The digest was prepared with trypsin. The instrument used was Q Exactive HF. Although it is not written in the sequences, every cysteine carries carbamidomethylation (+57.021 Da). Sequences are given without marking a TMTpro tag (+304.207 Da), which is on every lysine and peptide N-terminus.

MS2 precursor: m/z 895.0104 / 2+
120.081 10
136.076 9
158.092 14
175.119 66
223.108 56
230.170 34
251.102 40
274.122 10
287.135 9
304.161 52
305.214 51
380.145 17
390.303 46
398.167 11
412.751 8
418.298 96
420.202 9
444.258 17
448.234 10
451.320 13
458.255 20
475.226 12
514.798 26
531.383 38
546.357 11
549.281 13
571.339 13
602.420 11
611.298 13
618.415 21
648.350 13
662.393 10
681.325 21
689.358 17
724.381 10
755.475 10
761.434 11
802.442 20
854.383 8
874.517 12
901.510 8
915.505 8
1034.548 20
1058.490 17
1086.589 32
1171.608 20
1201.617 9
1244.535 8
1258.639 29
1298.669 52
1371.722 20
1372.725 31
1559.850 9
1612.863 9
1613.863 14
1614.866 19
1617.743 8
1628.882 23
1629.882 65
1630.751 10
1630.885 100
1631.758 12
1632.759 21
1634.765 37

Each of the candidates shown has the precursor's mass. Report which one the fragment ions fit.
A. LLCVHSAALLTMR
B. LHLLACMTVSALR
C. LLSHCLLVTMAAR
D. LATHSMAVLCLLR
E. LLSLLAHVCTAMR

Best fit: C
Matched b and y ions per candidate: 5 for A, 3 for B, 17 for C, 3 for D and 7 for E.

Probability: 99%
Assignments: {"418.298": "b1", "175.119": "y1", "305.214": "whole tag", "390.303": "a1", "531.383": "b2", "1372.725": "y12 iso1", "1258.639": "y11", "514.798": "b6^2", "618.415": "b3", "1034.548": "y9", "1371.722": "y12", "1171.608": "y10", "158.092": "y1-NH3", "549.281": "y5", "571.339": "b7^2", "648.350": "y6", "874.517": "y8", "761.434": "y7", "662.393": "b9-H2O^2", "755.475": "b4", "274.122": "internal MAA", "448.234": "y4", "915.505": "b5"}